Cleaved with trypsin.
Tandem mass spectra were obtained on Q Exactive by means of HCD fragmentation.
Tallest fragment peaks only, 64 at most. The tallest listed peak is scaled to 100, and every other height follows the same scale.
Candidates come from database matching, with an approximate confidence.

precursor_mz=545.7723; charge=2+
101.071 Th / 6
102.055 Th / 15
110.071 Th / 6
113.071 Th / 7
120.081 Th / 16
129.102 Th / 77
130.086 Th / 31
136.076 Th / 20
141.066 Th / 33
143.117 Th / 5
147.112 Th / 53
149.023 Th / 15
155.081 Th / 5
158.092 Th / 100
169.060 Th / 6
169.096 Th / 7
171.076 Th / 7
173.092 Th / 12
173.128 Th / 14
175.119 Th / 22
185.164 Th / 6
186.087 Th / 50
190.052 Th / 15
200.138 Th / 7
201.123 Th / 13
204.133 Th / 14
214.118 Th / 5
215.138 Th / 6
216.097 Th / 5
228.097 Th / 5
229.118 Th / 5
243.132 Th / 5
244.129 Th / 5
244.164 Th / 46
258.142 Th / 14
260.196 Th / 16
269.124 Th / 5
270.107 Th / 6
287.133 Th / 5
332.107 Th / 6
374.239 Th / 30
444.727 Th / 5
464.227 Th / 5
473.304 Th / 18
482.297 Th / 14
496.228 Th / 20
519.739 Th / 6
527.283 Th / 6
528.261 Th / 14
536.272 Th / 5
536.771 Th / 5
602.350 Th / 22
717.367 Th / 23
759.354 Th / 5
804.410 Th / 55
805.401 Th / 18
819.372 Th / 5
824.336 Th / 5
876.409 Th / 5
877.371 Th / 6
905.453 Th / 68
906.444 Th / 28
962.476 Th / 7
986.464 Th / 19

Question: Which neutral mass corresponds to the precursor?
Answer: Applying (m/z − 1.00728) × 2 yields 1089.530 Da.

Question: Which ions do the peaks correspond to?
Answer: 147.112 = y1, 260.196 = y2, 374.239 = y3, 473.304 = y4, 602.350 = y5, 717.367 = y6, 804.410 = y7, 905.453 = y8, 186.087 = b2, 287.133 = b3, 129.102 = y1-H2O, 130.086 = y1-NH3, 444.727 = y8-NH3 2+, 169.060 = b2-NH3, 269.124 = b3-H2O, 270.107 = b3-NH3, 158.092 = a2, 536.771 = precursor-H2O 2+, 155.081 = AT-H2O internal, 173.092 = AT internal, 201.123 = EV-CO internal, 214.118 = VN internal, 229.118 = EV internal, 332.107 = SDE internal, 102.055 = imm E

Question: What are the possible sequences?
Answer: {"NATSDEVNLK": "near certain, 99%"}

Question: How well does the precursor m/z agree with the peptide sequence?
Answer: The calculated m/z is 545.7724, so the error is -0.2 ppm.

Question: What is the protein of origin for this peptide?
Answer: Vacuolin-B (vacB, Q54WZ2, Dictyostelium discoideum), residues 330 to 339 (not unique: other genes encoding it, 1).

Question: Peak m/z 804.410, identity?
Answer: It is y7 at m/z 804.410: the last 7 residues (SDEVNLK), charge 1+.

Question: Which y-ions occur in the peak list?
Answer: y1, y2, y3, y4, y5, y6, y7 and y8.